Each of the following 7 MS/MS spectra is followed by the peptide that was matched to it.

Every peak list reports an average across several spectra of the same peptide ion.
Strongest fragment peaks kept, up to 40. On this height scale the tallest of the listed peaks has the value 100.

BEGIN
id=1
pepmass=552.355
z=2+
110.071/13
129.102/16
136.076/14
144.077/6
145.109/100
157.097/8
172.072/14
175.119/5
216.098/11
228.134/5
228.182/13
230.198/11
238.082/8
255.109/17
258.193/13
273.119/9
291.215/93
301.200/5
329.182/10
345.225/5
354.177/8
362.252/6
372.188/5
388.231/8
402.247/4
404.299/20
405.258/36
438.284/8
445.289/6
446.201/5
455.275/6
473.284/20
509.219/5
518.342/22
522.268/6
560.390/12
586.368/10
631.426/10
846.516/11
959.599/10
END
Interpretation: [iTRAQ4plex]-LSQLLNK[iTRAQ4plex], 0.99
Calculated monoisotopic mass: 1102.6954 Da
Fragment ions:
whole tag 145.109
int. SQ 216.098
int. LN 228.134
a1 230.198
b1 258.193
y1 291.215
int. SQL 329.182
b2 345.225
y2-NH3 388.231
y2 405.258
a3 445.289
b3-H2O 455.275
b3 473.284
y3 518.342
b4 586.368
y4 631.426
y6 846.516

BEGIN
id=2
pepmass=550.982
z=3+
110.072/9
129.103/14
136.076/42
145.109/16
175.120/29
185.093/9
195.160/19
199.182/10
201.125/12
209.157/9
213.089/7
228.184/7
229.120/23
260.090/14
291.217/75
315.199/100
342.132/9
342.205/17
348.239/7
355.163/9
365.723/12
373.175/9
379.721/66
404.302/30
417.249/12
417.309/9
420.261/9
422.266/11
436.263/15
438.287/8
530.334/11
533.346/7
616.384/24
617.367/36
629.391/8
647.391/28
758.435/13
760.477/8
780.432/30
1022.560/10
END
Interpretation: [iTRAQ4plex]-K[iTRAQ4plex]PDEIYSLIER, 0.99
Calculated monoisotopic mass: 1649.9232 Da
Fragment ions:
immonium Y 136.076
whole tag 145.109
y1 175.120
int. PD-CO 185.093
int. SL 201.125
b1^2 209.157
int. PD 213.089
b3^2 315.199
int. PDE 342.132
b4^2 379.721
y3 417.249
b1 417.309
b5^2 436.263
y4 530.334
y5 617.367
b3 629.391
b4 758.435
y6 780.432
y8 1022.560

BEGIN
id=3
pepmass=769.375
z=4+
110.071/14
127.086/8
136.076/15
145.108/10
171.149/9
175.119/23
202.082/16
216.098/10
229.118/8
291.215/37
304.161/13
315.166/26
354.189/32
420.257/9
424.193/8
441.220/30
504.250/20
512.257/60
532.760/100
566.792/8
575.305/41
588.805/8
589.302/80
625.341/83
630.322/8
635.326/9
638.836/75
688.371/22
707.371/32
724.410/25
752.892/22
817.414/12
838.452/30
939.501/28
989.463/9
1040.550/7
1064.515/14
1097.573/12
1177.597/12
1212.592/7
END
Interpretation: [iTRAQ4plex]-HRGPDWNGIVVEENDDGTTNVLAHER, 0.99
Calculated monoisotopic mass: 3073.4724 Da
Fragment ions:
immonium H 110.071
whole tag 145.108
y1 175.119
int. TN 216.098
int. VE 229.118
y2 304.161
int. TNV 315.166
b5^2 354.189
b2-H2O 420.257
y3-NH3 424.193
y3 441.220
b7^2 504.250
y4 512.257
b8^2 532.760
b9^2 589.302
y5 625.341
b10-NH3^2 630.322
b10^2 638.836
b11^2 688.371
b5 707.371
y6 724.410
b12^2 752.892
b13^2 817.414
y7 838.452
y8 939.501
b16^2 989.463
y9 1040.550
b8 1064.515
y10 1097.573
b9 1177.597
y11 1212.592

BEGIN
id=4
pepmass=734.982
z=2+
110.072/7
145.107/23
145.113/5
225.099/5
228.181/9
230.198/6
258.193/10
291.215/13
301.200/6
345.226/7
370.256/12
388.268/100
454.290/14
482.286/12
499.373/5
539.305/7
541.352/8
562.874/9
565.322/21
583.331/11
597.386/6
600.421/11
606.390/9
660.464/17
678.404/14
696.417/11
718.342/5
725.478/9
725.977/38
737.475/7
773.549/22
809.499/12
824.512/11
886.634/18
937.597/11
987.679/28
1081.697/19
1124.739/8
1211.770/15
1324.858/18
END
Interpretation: [iTRAQ4plex]-LSHTILK[iTRAQ4plex]PK[iTRAQ4plex], 0.99
Calculated monoisotopic mass: 1467.9503 Da
Fragment ions:
immonium H 110.072
whole tag 145.107
int. SH 225.099
a1 230.198
b1 258.193
y1 291.215
b2 345.226
y2-H2O 370.256
y2 388.268
a3 454.290
b3 482.286
int. ILK[iTRAQ4plex] 499.373
b7^2 541.352
y7^2 562.874
b4-H2O 565.322
b4 583.331
y8-H2O^2 597.386
int. TILK[iTRAQ4plex] 600.421
y8^2 606.390
y3 660.464
b5-H2O 678.404
b5 696.417
parent-H2O^2 725.977
y4 773.549
b6 809.499
y5 886.634
y6 987.679
b7 1081.697
y7 1124.739
y8 1211.770

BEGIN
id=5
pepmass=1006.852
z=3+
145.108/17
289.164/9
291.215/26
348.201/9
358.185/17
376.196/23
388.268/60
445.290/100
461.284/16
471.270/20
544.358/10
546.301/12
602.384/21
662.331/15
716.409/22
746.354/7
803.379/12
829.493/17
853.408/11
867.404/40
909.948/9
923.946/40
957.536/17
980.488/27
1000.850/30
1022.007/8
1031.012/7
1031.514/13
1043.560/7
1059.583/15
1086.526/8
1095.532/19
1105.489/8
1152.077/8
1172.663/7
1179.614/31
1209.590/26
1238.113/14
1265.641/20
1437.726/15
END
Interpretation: [iTRAQ4plex]-GSSLGDGSGAGDRVMNQLLTEIDGVGPK[iTRAQ4plex], 0.99
Calculated monoisotopic mass: 3017.5331 Da
Fragment ions:
whole tag 145.108
b2 289.164
y1 291.215
a3 348.201
b3-H2O 358.185
b3 376.196
y2 388.268
y3 445.290
b4-H2O 471.270
y4 544.358
b5 546.301
y6 716.409
b15^2 746.354
b16^2 803.379
y7 829.493
b17^2 867.404
b18^2 923.946
y16^2 957.536
b19^2 980.488
parent-H2O^3 1000.850
b20-H2O^2 1022.007
b20^2 1031.012
b20^2 iso1 1031.514
y18^2 1043.560
y9 1059.583
b21-H2O^2 1086.526
b21^2 1095.532
b12 1105.489
b22^2 1152.077
y10 1172.663
y22^2 1179.614
b23^2 1209.590
y24^2 1265.641

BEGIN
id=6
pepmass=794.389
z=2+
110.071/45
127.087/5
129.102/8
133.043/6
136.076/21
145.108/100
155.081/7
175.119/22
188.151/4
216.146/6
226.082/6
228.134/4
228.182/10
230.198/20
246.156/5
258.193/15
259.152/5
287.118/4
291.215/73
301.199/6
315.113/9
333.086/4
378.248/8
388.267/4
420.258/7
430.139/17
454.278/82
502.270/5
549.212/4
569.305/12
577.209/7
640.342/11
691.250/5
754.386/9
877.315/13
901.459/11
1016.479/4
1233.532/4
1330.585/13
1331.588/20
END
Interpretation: [iTRAQ4plex]-IPGC[Carbamidomethyl]DFNADYK[iTRAQ4plex], 0.99
Calculated monoisotopic mass: 1586.7643 Da
Fragment ions:
int. PG-CO 127.087
immonium C(cam) 133.043
immonium Y 136.076
whole tag 145.108
int. PG 155.081
a1 230.198
b1 258.193
y1 291.215
int. PGC[Carbamidomethyl] 315.113
int. GC[Carbamidomethyl]D 333.086
int. PGC[Carbamidomethyl]D 430.139
y2 454.278
y3 569.305
int. PGC[Carbamidomethyl]DF 577.209
y4 640.342
int. PGC[Carbamidomethyl]DFN 691.250
y5 754.386
y6 901.459
y7 1016.479
y9 1233.532
y10 1330.585
y10 iso1 1331.588

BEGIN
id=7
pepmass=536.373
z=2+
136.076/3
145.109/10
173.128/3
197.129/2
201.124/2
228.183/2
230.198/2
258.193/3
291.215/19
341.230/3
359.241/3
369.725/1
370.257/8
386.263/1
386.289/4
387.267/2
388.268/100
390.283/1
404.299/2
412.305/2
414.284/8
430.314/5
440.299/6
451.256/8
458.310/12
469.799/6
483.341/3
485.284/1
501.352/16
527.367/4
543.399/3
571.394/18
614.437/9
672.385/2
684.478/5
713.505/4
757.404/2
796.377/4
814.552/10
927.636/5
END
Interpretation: [iTRAQ4plex]-ITVLLPK[iTRAQ4plex], 0.99
Calculated monoisotopic mass: 1070.7307 Da
Fragment ions:
whole tag 145.109
int. TV-CO 173.128
int. TV 201.124
a1 230.198
b1 258.193
y1 291.215
b2-H2O 341.230
b2 359.241
y2-H2O 370.257
y2 388.268
a3 430.314
b3-H2O 440.299
b3 458.310
y3-H2O 483.341
y3 501.352
parent-H2O^2 527.367
a4 543.399
b4 571.394
y4 614.437
b5 684.478
y5 713.505
y6 814.552

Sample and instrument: Sampled organism(s): Plasmodium falciparum. Peptide fragmentation: HCD.